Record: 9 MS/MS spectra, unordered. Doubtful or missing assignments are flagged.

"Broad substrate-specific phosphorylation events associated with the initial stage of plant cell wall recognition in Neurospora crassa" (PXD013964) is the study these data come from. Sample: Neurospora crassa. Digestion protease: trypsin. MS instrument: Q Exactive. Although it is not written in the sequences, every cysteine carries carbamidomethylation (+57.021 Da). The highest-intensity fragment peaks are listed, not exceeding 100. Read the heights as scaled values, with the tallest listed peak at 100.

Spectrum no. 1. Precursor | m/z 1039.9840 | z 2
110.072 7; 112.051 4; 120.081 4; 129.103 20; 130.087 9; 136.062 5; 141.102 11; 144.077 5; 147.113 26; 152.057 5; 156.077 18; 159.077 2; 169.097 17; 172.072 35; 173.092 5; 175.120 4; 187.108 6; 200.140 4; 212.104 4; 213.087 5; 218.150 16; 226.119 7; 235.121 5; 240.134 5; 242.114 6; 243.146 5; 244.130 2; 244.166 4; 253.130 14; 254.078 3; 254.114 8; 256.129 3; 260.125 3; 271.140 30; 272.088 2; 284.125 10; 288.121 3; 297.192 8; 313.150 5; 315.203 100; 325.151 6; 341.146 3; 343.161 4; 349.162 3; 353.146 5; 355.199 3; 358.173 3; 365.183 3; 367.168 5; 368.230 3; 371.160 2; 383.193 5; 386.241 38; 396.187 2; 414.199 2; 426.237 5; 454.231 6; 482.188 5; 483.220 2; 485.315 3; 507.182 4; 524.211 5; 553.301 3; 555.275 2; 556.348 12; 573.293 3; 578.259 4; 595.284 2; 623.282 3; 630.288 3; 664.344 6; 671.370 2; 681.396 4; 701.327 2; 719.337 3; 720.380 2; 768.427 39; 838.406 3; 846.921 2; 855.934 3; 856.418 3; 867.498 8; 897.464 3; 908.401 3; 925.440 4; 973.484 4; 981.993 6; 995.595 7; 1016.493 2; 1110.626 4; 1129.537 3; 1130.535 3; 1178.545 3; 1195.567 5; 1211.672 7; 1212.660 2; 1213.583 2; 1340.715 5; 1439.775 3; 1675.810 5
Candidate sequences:
1. NGVSS(ph)DVETDKVPDAVAPAK - 0.98
Theoretical neutral mass: 2077.9569 Da; Cleavages seen: 17 of 19; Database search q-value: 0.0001; Source protein: Dolichyl-phosphate-mannose--protein mannosyltransferase (NCU09332, Q7SD53); Taxon: Neurospora crassa; Measured neutral mass: 2077.953 Da
Marked peaks: 147.113 is y(1)+ | 218.150 is y(2)+ | 315.203 is y(3)+ | 386.241 is y(4)+ | 485.315 is y(5)+ | 556.348 is y(6)+ | 671.370 is y(7)+ | 768.427 is y(8)+ | 867.498 is y(9)+ | 995.595 is y(10)+ | 1110.626 is y(11)+ | 1211.672 is y(12)+ | 1340.715 is y(13)+ | 1439.775 is y(14)+ | 172.072 is b(2)+ | 271.140 is b(3)+ | 358.173 is b(4)+ | 129.103 is y(1)-H2O+ | 130.087 is y(1)-NH3+ | 200.140 is y(2)-H2O+ | 297.192 is y(3)-H2O+ | 368.230 is y(4)-H2O+ | 855.934 is y(17)-H3PO4++ | 253.130 is b(3)-H2O+ | 254.114 is b(3)-NH3+ | 341.146 is b(4)-NH3+ | 1213.583 is b(12)-H3PO4+ | 144.077 is a(2)+ | 243.146 is a(3)+ | 141.102 is internal AP-CO | 169.097 is internal AP | 187.108 is internal VS | 213.087 is internal PD | 240.134 is internal APA | 244.130 is internal DK | 284.125 is internal PDA | 383.193 is internal VPDA | 454.231 is internal PDAVA

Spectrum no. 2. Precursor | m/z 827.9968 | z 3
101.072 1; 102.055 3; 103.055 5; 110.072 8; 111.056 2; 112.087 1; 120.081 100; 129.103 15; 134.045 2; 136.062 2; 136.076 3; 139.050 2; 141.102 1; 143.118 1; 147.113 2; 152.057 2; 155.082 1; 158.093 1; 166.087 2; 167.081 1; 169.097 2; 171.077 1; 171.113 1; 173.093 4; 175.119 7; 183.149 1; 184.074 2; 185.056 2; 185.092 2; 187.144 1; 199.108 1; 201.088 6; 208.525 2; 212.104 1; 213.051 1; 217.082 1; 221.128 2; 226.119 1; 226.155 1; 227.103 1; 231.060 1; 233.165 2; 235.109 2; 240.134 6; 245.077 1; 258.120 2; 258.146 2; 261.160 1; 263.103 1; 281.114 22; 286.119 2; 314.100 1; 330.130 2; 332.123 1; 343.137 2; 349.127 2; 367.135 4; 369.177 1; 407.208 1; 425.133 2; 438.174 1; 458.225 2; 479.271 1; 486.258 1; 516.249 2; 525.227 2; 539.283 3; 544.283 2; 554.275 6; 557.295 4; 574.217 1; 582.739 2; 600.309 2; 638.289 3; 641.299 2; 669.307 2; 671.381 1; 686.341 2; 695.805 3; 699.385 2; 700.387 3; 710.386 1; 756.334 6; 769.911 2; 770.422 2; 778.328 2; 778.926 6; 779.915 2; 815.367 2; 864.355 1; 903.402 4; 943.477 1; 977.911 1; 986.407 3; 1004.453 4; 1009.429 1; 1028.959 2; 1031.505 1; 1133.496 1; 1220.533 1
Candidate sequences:
1. DNHAARGS(ph)EEDSETFSDFTMR - 0.90
Theoretical neutral mass: 2480.9540 Da; Cleavages seen: 12 of 20; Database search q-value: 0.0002; Source protein: 1,3-beta-glucan synthase (do, Q7S0A7); Taxon: Neurospora crassa; Measured neutral mass: 2480.969 Da
Marked peaks: 175.119 is y(1)+ | 407.208 is y(3)+ | 554.275 is y(4)+ | 669.307 is y(5)+ | 756.334 is y(6)+ | 903.402 is y(7)+ | 1004.453 is y(8)+ | 1133.496 is y(9)+ | 1220.533 is y(10)+ | 367.135 is b(3)+ | 184.074 is b(3)++ | 438.174 is b(4)+ | 574.217 is b(10)++ | 158.093 is y(1)-NH3+ | 1009.429 is y(18)-H3PO4++ | 213.051 is b(2)-NH3+ | 349.127 is b(3)-H2O+ | 525.227 is b(10)-H3PO4++ | 582.739 is b(11)-H3PO4++ | 217.082 is internal SE | 235.109 is internal FS | 245.077 is internal ED | 263.103 is internal DF | 102.055 is Imm-E | 110.072 is Imm-H | 112.087 is Imm-R-NH3 | 120.081 is Imm-F

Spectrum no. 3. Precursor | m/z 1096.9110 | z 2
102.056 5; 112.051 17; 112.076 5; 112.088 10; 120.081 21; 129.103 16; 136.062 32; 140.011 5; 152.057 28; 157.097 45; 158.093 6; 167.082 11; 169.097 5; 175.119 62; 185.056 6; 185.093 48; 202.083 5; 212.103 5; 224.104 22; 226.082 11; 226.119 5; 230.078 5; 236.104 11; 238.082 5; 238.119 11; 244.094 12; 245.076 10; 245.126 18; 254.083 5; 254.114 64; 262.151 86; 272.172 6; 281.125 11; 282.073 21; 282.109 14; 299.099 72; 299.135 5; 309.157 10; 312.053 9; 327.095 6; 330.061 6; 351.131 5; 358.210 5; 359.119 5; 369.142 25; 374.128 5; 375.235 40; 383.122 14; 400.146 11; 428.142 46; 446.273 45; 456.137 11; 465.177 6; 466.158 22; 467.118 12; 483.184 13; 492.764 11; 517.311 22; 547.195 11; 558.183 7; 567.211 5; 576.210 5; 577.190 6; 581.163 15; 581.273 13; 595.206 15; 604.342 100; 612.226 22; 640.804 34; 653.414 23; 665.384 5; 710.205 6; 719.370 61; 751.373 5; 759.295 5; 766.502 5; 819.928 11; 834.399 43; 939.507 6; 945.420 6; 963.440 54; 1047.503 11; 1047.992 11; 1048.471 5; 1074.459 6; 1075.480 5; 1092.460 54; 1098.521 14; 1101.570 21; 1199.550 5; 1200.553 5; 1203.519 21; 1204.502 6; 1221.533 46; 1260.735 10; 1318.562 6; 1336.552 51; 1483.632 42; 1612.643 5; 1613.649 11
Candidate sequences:
1. SPS(ph)DNEFDEEEDDSAAISR - 0.95
Theoretical neutral mass: 2191.8067 Da; Cleavages seen: 15 of 18; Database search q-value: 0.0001; Source protein: Dynactin subunit (NCU16400, V5IQ39); Taxon: Neurospora crassa; Measured neutral mass: 2191.807 Da
Marked peaks: 175.119 is y(1)+ | 262.151 is y(2)+ | 375.235 is y(3)+ | 446.273 is y(4)+ | 517.311 is y(5)+ | 604.342 is y(6)+ | 719.370 is y(7)+ | 834.399 is y(8)+ | 963.440 is y(9)+ | 1221.533 is y(11)+ | 1336.552 is y(12)+ | 1483.632 is y(13)+ | 185.093 is b(2)+ | 467.118 is b(4)+ | 581.163 is b(5)+ | 710.205 is b(6)+ | 158.093 is y(1)-NH3+ | 245.126 is y(2)-NH3+ | 358.210 is y(3)-NH3+ | 945.420 is y(9)-H2O+ | 1074.459 is y(10)-H2O+ | 1203.519 is y(11)-H2O+ | 1204.502 is y(11)-NH3+ | 167.082 is b(2)-H2O+ | 254.114 is b(3)-H3PO4+ | 369.142 is b(4)-H3PO4+ | 483.184 is b(5)-H3PO4+ | 612.226 is b(6)-H3PO4+ | 759.295 is b(7)-H3PO4+ | 157.097 is a(2)+ | 202.083 is internal DN-CO | 226.082 is internal NE-H2O | 230.078 is internal DN | 244.094 is internal NE | 245.076 is internal DE | 359.119 is internal DNE | 102.056 is Imm-E | 112.088 is Imm-R-NH3 | 120.081 is Imm-F

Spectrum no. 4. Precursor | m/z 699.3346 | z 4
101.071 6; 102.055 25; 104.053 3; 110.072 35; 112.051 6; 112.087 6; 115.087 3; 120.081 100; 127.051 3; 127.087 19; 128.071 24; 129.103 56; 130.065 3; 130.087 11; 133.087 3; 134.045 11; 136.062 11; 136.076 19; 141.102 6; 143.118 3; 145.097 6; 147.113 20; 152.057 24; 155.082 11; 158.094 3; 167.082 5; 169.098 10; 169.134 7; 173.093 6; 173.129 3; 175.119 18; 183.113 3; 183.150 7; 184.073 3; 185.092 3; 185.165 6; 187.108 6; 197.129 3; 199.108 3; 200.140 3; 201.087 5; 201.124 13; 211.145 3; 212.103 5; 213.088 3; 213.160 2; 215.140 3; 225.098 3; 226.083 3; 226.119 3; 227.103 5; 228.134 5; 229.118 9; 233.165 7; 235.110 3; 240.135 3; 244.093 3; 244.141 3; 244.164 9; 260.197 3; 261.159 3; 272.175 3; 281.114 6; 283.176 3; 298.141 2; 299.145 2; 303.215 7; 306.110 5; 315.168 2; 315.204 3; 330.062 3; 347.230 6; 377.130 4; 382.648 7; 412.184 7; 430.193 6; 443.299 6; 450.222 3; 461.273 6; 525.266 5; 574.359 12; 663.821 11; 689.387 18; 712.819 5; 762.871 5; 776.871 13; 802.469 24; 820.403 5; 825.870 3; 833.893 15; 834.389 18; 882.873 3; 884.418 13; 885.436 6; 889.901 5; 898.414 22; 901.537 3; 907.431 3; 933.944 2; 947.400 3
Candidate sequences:
1. RSHS(ph)FSYPRPEPENEVLDINSIK - 0.55
2. RSHSFS(ph)YPRPEPENEVLDINSIK - 0.30
3. RS(ph)HSFSYPRPEPENEVLDINSIK - 0.10
Source protein: Transmembrane domain transporter (NCU03783, Q1K7A0); Taxon: Neurospora crassa; Measured neutral mass: 2793.309 Da
Marked peaks for the leading candidate: 147.113 is y(1)+ | 260.197 is y(2)+ | 347.230 is y(3)+ | 461.273 is y(4)+ | 574.359 is y(5)+ | 689.387 is y(6)+ | 802.469 is y(7)+ | 901.537 is y(8)+ | 244.141 is b(2)+ | 712.819 is b(11)++ | 882.873 is b(14)++ | 947.400 is b(15)++ | 129.103 is y(1)-H2O+ | 130.087 is y(1)-NH3+ | 450.222 is b(4)-H3PO4+ | 299.145 is b(5)-H3PO4++ | 382.648 is b(6)-H2O++ | 663.821 is b(11)-H3PO4++ | 776.871 is b(13)-H3PO4++ | 833.893 is b(14)-H3PO4++ | 898.414 is b(15)-H3PO4++ | 315.168 is internal INS | 430.193 is internal DINS | 102.055 is Imm-E | 110.072 is Imm-H | 112.087 is Imm-R-NH3 | 120.081 is Imm-F | 136.076 is Imm-Y | 834.389 is b(14)-H3PO4++ iso1

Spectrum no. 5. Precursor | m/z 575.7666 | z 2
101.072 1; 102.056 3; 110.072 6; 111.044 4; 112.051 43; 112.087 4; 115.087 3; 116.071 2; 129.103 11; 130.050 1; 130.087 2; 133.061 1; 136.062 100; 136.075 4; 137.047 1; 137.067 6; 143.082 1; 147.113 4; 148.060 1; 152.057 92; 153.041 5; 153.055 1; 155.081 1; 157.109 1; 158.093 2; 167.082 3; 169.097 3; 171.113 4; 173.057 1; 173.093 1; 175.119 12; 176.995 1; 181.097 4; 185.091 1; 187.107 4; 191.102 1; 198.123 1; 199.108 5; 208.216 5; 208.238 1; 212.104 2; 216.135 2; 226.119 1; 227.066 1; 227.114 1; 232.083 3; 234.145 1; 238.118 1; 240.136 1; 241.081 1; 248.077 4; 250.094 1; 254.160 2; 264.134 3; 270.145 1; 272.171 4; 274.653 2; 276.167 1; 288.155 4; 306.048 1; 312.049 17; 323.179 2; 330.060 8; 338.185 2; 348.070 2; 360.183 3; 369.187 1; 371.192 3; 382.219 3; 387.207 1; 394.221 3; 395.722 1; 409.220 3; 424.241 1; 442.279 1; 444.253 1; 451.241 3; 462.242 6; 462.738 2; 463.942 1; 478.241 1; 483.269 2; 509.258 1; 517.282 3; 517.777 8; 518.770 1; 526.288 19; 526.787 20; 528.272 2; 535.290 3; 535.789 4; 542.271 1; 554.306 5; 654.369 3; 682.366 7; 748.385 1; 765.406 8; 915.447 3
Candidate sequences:
1. GRAPTAQT(ph)PTA - 0.90
Theoretical neutral mass: 1149.5180 Da; Cleavages seen: 6 of 10; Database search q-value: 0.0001; Source protein: NTF2 and RRM domain-containing protein (NCU07574, Q7S118); Taxon: Neurospora crassa; Measured neutral mass: 1149.519 Da
Marked peaks: 191.102 is y(2)+ | 288.155 is y(3)+ | 382.219 is b(4)+ | 483.269 is b(5)+ | 554.306 is b(6)+ | 682.366 is b(7)+ | 173.093 is y(2)-H2O+ | 270.145 is y(3)-H2O+ | 371.192 is y(4)-H3PO4+ | 765.406 is b(8)-H3PO4+ | 654.369 is a(7)+ | 526.787 is p-H3PO4++ | 101.072 is Imm-Q | 112.087 is Imm-R-NH3

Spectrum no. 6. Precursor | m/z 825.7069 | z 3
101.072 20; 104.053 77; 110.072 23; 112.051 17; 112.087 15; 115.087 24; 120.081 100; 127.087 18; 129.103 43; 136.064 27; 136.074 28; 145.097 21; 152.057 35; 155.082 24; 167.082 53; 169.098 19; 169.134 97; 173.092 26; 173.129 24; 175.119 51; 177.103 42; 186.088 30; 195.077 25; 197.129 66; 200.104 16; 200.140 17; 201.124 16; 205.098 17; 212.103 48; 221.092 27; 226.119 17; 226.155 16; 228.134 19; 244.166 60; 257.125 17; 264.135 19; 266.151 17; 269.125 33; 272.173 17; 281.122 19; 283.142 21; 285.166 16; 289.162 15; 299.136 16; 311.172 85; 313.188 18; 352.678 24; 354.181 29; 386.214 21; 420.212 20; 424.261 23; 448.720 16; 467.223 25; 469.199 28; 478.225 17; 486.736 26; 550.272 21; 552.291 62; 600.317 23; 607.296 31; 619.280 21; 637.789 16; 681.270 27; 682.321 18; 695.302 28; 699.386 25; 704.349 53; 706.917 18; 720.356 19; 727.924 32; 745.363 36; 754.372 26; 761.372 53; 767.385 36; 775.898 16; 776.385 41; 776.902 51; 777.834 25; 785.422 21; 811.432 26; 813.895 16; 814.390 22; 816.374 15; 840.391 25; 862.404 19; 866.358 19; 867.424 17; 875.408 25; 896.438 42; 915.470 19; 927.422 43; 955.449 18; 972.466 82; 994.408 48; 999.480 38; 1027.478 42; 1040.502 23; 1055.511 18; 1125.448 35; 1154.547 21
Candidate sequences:
1. RQSS(ph)AAGQAGMPVNLSGTGLTS(ph)PK - 0.55
2. RQS(ph)SAAGQAGMPVNLSGTGLTS(ph)PK - 0.40
Source protein: Cullin binding protein CanA (NCU08875, V5IKW9); Taxon: Neurospora crassa; Measured neutral mass: 2474.099 Da
Marked peaks for the leading candidate: 244.166 is y(2)+ | 682.321 is y(6)+ | 840.391 is y(8)+ | 927.422 is y(9)+ | 1040.502 is y(10)+ | 1154.547 is y(11)+ | 285.166 is b(2)+ | 681.270 is b(6)+ | 866.358 is b(8)+ | 469.199 is b(9)++ | 994.408 is b(10)+ | 1125.448 is b(11)+ | 129.103 is y(1)-H2O+ | 226.155 is y(2)-H2O+ | 313.188 is y(3)-H3PO4+ | 607.296 is y(5)-H2O+ | 420.212 is b(9)-H3PO4++ | 896.438 is b(10)-H3PO4+ | 448.720 is b(10)-H3PO4++ | 1027.478 is b(11)-H3PO4+ | 200.104 is internal AAG | 257.125 is internal AGQ | 311.172 is internal PVN | 101.072 is Imm-Q | 104.053 is Imm-M | 112.087 is Imm-R-NH3

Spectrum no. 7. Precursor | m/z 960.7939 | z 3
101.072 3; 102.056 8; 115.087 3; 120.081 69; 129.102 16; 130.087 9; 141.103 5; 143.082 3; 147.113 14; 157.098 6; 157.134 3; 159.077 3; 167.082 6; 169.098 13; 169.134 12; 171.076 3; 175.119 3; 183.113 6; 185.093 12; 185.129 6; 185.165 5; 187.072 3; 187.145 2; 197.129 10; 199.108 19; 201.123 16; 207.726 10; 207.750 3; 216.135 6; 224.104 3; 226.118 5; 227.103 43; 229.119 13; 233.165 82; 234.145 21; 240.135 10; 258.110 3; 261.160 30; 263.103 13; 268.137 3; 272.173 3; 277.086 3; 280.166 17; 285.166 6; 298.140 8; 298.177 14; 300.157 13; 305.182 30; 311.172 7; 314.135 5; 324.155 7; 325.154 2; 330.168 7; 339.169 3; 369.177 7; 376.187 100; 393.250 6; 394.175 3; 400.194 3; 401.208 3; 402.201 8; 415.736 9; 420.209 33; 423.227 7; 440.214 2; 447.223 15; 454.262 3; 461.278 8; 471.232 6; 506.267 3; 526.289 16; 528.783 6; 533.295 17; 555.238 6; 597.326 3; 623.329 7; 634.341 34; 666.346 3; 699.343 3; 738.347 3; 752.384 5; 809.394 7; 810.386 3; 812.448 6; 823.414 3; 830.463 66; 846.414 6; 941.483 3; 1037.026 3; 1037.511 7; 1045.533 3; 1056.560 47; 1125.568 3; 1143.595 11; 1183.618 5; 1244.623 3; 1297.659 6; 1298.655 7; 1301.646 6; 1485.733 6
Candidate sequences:
1. IFDLADQRPATS(ph)PSGTSPEPVTIDASK - 0.80
2. IFDLADQRPAT(ph)SPSGTSPEPVTIDASK - 0.15
Source protein: Serine-threonine kinase receptor-associated protein (NCU00879, V5IQ04); Taxon: Neurospora crassa; Measured neutral mass: 2879.360 Da
Marked peaks for the leading candidate: 147.113 is y(1)+ | 234.145 is y(2)+ | 305.182 is y(3)+ | 420.209 is y(4)+ | 533.295 is y(5)+ | 634.341 is y(6)+ | 830.463 is y(8)+ | 415.736 is y(8)++ | 1143.595 is y(11)+ | 1301.646 is y(13)+ | 1485.733 is y(15)+ | 261.160 is b(2)+ | 376.187 is b(3)+ | 1056.560 is b(9)+ | 528.783 is b(9)++ | 129.102 is y(1)-H2O+ | 130.087 is y(1)-NH3+ | 216.135 is y(2)-H2O+ | 402.201 is y(4)-H2O+ | 812.448 is y(8)-H2O+ | 1125.568 is y(11)-H2O+ | 941.483 is b(8)-H2O+ | 1297.659 is b(12)-H3PO4+ | 233.165 is a(2)+ | 141.103 is internal PA-CO | 157.098 is internal PS-CO | 157.134 is internal LA-CO | 159.077 is internal GT | 167.082 is internal PS-H2O | 169.098 is internal PA | 169.134 is internal PV-CO | 183.113 is internal VT-H2O | 185.093 is internal PS | 185.129 is internal LA | 187.072 is internal AD | 197.129 is internal PV | 199.108 is internal PE-CO | 201.123 is internal VT | 227.103 is internal PE | 229.119 is internal DL | 263.103 is internal FD | 280.166 is internal PVT-H2O | 285.166 is internal QR | 298.177 is internal PVT | 300.157 is internal DLA | 314.135 is internal SPE | 324.155 is internal PEP | 330.168 is internal TID | 400.194 is internal DQR | 423.227 is internal PEPV | 447.223 is internal FDLA | 471.232 is internal ADQR | 526.289 is internal PVTID | 597.326 is internal PVTIDA | 101.072 is Imm-Q | 102.056 is Imm-E | 120.081 is Imm-F | 1298.655 is b(12)-H3PO4+ iso1

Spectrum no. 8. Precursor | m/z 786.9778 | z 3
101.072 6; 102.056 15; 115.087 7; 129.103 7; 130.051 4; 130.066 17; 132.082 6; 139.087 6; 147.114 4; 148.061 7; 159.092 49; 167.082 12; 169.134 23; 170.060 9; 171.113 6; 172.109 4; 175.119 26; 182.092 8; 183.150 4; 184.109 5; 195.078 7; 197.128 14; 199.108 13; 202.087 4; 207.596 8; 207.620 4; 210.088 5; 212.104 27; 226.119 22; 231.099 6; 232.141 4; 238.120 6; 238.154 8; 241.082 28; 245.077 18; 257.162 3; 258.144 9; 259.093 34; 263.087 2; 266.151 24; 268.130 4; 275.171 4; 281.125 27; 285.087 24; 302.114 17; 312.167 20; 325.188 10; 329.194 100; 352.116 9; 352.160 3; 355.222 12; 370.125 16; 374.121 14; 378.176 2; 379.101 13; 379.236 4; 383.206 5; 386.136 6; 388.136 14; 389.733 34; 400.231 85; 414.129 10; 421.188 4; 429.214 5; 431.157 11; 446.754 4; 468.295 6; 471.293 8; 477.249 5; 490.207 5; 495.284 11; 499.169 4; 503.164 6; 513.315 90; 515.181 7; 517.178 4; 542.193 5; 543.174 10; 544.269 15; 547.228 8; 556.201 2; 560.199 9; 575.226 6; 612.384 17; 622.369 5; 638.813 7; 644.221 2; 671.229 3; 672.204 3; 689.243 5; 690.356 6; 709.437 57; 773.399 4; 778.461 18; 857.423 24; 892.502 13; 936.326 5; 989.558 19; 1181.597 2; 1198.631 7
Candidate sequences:
1. WDEEEEESS(ph)APNS(ph)PVLAPGR - 0.70
2. WDEEEEES(ph)SAPNS(ph)PVLAPGR - 0.30
Source protein: Eukaryotic translation initiation factor 3 subunit J (hcr-1, Q7S931); Taxon: Neurospora crassa; Measured neutral mass: 2357.912 Da
Marked peaks for the leading candidate: 175.119 is y(1)+ | 232.141 is y(2)+ | 329.194 is y(3)+ | 400.231 is y(4)+ | 513.315 is y(5)+ | 257.162 is y(5)++ | 612.384 is y(6)+ | 709.437 is y(7)+ | 355.222 is y(7)++ | 544.269 is y(10)++ | 302.114 is b(2)+ | 431.157 is b(3)+ | 560.199 is b(4)+ | 689.243 is b(5)+ | 312.167 is y(3)-NH3+ | 383.206 is y(4)-NH3+ | 778.461 is y(8)-H3PO4+ | 389.733 is y(8)-H3PO4++ | 892.502 is y(9)-H3PO4+ | 446.754 is y(9)-H3PO4++ | 989.558 is y(10)-H3PO4+ | 495.284 is y(10)-H3PO4++ | 542.193 is b(4)-H2O+ | 671.229 is b(5)-H2O+ | 169.134 is internal PV-CO | 184.109 is internal PN-CO | 197.128 is internal PV | 212.104 is internal PN | 226.119 is internal APG | 231.099 is internal EE-CO | 241.082 is internal EE-H2O | 245.077 is internal DE | 259.093 is internal EE | 370.125 is internal EEE-H2O | 374.121 is internal DEE | 379.101 is internal PNS(ph) | 388.136 is internal EEE | 503.164 is internal DEEE | 517.178 is internal EEEE | 575.226 is internal PNS(ph)PV | 102.056 is Imm-E | 159.092 is Imm-W

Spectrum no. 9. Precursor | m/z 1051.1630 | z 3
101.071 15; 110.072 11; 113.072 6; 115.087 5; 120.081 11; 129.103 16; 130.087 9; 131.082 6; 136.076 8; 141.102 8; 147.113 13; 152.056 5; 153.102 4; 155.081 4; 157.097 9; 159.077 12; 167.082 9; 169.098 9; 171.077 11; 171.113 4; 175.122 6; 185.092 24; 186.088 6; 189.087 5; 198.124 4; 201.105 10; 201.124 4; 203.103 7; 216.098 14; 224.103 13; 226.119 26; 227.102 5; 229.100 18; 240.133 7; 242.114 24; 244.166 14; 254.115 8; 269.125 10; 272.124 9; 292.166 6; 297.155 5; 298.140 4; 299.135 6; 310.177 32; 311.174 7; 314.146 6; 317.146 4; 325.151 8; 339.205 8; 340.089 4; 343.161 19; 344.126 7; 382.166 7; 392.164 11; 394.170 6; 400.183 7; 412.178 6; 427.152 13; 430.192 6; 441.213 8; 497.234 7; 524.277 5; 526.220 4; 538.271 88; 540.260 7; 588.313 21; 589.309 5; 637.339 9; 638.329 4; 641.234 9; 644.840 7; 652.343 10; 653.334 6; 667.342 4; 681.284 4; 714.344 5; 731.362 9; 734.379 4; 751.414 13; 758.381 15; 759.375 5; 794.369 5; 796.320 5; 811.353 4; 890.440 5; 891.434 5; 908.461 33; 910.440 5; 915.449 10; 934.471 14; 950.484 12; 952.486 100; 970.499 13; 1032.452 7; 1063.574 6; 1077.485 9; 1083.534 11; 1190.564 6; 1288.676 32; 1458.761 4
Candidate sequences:
1. ASTTSQLS(ph)VDLEDEHGIPQIGQQVPMYK - 0.50
2. AST(ph)TSQLSVDLEDEHGIPQIGQQVPMYK - 0.20
3. ASTTS(ph)QLSVDLEDEHGIPQIGQQVPMYK - 0.10
4. ASTT(ph)SQLSVDLEDEHGIPQIGQQVPMYK - 0.05
5. anything else - 0.15
Source protein: Altered inheritance of mitochondria protein 21 (NCU04757, Q7S696); Taxon: Neurospora crassa; Measured neutral mass: 3150.467 Da
Marked peaks for the leading candidate: 147.113 is y(1)+ | 310.177 is y(2)+ | 441.213 is y(3)+ | 538.271 is y(4)+ | 637.339 is y(5)+ | 950.484 is y(8)+ | 1063.574 is y(9)+ | 1288.676 is y(11)+ | 644.840 is y(11)++ | 159.077 is b(2)+ | 129.103 is y(1)-H2O+ | 130.087 is y(1)-NH3+ | 292.166 is y(2)-H2O+ | 242.114 is b(3)-H2O+ | 343.161 is b(4)-H2O+ | 430.192 is b(5)-H2O+ | 131.082 is a(2)+ | 299.135 is internal TSQ-H2O | 314.146 is internal GQQ | 317.146 is internal TSQ | 339.205 is internal IPQ | 392.164 is internal PMY | 652.343 is internal PQIGQQ | 101.071 is Imm-Q | 110.072 is Imm-H | 136.076 is Imm-Y